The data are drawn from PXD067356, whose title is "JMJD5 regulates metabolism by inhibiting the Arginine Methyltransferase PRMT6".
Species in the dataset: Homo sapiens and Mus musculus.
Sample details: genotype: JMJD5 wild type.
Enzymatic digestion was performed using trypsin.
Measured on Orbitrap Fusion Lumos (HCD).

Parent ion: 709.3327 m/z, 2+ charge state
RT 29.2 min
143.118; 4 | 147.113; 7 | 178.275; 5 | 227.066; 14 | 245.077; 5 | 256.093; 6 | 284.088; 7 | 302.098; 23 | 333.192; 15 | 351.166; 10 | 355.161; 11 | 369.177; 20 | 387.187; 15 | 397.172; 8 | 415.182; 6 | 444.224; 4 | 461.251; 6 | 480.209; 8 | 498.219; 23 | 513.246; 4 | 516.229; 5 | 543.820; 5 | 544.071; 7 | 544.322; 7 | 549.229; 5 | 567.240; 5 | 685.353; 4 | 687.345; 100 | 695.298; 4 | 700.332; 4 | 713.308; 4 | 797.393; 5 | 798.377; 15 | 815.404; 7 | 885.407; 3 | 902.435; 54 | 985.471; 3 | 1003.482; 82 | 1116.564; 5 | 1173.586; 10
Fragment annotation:
y1	147.113
y2	333.192
y3	461.251
y5	687.345
y6	815.404
y7	902.435
y8	1003.482
y9	1116.564
y10	1173.586
b2	245.077
b3	302.098
b4	415.182
b5	516.229
y3-NH3	444.224
y6-H2O	797.393
y6-NH3	798.377
y7-NH3	885.407
y8-H2O	985.471
b2-H2O	227.066
b3-H2O	284.088
b4-H2O	397.172
b5-H2O	498.219
b7-H2O	713.308
a4	387.187
precursor-H2O++	700.332
internal-QPE	355.161
Best hit: EDGLTSQPEQWK
Estimated confidence: confident, 99%
Chemical formula: C61H92N16O23
Matched intensity: 83%
Backbone bonds with an ion: 9 of 11
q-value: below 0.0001
Neutral mass: 1416.651 Da